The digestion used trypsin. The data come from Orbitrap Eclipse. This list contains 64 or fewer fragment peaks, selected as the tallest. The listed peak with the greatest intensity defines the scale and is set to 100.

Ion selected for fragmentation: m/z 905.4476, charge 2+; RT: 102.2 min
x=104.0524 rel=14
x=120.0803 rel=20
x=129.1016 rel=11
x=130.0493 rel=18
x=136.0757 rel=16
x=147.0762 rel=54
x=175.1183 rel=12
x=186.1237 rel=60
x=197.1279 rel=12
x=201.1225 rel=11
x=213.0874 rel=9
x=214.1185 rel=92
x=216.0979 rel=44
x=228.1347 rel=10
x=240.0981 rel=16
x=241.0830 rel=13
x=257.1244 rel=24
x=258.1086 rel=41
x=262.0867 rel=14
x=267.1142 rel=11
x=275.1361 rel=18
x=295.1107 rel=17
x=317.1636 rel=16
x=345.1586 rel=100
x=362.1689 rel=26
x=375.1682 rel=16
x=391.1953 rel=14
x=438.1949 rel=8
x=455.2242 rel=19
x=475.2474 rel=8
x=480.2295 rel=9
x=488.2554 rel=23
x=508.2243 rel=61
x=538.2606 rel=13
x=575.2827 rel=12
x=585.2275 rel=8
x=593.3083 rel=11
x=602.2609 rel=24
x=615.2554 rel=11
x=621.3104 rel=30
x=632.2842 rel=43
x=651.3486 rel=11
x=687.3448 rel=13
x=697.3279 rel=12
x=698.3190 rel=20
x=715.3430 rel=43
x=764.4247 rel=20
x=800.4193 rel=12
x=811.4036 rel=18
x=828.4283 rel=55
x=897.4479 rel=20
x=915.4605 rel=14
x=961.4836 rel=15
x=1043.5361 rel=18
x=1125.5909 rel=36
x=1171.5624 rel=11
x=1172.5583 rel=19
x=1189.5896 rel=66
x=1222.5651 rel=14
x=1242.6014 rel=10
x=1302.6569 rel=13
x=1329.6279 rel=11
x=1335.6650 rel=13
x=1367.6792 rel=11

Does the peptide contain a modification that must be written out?
Yes, namely oxidation on M11.

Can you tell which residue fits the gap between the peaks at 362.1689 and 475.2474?
The match is leucine or isoleucine (L/I): gap 113.0785, residue mass 113.0841.

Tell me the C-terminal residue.
Glutamine (Q)

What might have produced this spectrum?
NVMYLPSGVNM(+15.99)LLSQQ
Confidence: 0.99

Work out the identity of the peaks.
y1	147.0762
y2	275.1361
y3	362.1689
y4	475.2474
y11	1189.5896
y12	1302.6569
b2	214.1185
b3	345.1586
b4	508.2243
b5	621.3104
b9	961.4836
b11	1222.5651
b12	1335.6650
y1-NH3	130.0493
y2-H2O	257.1244
y2-NH3	258.1086
y11-CH4SO	1125.5909
y11-H2O	1171.5624
y11-NH3	1172.5583
a2	186.1237
a3	317.1636
a4	480.2295
internal LS	201.1225
internal SQ	216.0979
internal NM(+15.99)	262.0867
internal MY	295.1107
internal NM(+15.99)L	375.1682
internal PSGVN	455.2242
internal NM(+15.99)LL	488.2554
internal PSGVNM(+15.99)	602.2609
imm(M)	104.0524
imm(Y)	136.0757

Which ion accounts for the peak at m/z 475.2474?
The ion y4 accounts for m/z 475.2474: the last 4 residues (LSQQ), charge 1+.